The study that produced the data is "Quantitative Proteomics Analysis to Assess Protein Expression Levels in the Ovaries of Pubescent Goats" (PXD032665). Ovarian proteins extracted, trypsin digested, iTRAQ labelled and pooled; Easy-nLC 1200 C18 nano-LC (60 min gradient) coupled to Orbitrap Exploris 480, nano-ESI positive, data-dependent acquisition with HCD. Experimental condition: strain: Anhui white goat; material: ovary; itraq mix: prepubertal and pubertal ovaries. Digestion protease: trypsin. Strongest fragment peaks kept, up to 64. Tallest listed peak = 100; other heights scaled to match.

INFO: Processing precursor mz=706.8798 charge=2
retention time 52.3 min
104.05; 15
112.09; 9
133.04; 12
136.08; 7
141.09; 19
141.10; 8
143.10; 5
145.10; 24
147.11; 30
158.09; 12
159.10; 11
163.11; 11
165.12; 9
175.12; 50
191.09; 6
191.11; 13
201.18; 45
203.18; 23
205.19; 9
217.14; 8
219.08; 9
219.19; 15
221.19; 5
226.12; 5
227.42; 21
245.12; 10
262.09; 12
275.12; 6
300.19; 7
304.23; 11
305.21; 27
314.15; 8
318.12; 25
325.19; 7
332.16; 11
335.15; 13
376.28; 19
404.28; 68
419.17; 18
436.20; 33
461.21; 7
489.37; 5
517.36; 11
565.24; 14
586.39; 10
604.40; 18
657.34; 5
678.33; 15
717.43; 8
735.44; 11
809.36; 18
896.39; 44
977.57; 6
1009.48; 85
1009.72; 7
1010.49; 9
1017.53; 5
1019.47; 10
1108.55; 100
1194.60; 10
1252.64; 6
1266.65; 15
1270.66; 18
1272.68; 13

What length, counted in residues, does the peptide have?
9 residues long.

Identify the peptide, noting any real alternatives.
[+304.2054]-VLSMLETC[+57.0215]R - firm

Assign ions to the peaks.
- 104.05: immonium M
- 112.09: immonium R-NH3
- 133.04: immonium C(cam)
- 158.09: y1-NH3
- 175.12: y1
- 191.09: SM-CO internal
- 219.08: SM internal
- 262.09: TC[+57.0215] internal
- 314.15: LSM-H2O internal
- 318.12: y2-NH3
- 332.16: LSM internal
- 335.15: y2
- 376.28: a1
- 404.28: b1
- 419.17: y3-NH3
- 436.20: y3
- 461.21: SMLE internal
- 489.37: a2
- 517.36: b2
- 565.24: y4
- 586.39: b3-H2O
- 604.40: b3
- 678.33: y5
- 717.43: b4-H2O
- 735.44: b4
- 809.36: y6
- 896.39: y7
- 977.57: b6
- 1009.48: y8

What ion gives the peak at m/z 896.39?
mz=896.39; ion=y7; description=the last 7 residues (SMLETCR), charge 1+

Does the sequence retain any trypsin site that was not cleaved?
There are none.